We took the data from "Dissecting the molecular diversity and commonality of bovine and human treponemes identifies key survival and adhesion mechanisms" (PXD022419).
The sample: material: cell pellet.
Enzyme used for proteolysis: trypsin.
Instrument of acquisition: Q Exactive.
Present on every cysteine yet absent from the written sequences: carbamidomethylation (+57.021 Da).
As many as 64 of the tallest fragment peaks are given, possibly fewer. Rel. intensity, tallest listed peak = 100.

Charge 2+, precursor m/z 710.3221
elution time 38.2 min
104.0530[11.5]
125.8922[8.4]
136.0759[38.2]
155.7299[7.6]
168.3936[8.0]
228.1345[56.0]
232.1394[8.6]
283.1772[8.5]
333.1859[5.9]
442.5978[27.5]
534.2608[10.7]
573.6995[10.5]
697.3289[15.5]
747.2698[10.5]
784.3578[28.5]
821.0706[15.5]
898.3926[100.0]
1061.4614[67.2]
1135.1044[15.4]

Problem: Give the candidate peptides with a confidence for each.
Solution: GGLMYNSYNSTGR, probability 99%

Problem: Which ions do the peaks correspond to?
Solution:
| m/z | ion |
|---|---|
| 232.1394 | y2 |
| 333.1859 | y3 |
| 534.2608 | y5 |
| 697.3289 | y6 |
| 784.3578 | y7 |
| 898.3926 | y8 |
| 1061.4614 | y9 |
| 228.1345 | b3 |
| 104.0530 | Imm-M |
| 136.0759 | Imm-Y |

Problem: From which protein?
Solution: Endonuclease/exonuclease/phosphatase domain-containing protein (HMPREF9195_00879, A0AA87NV39, Treponema medium), residues 517 to 529.

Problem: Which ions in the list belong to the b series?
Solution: b3.

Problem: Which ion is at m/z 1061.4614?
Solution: m/z 1061.4614 represents y9, namely the last 9 residues (YNSYNSTGR), charge 1+.

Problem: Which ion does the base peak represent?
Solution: Identity of m/z 898.3926: y8 - the last 8 residues (NSYNSTGR), charge 1+.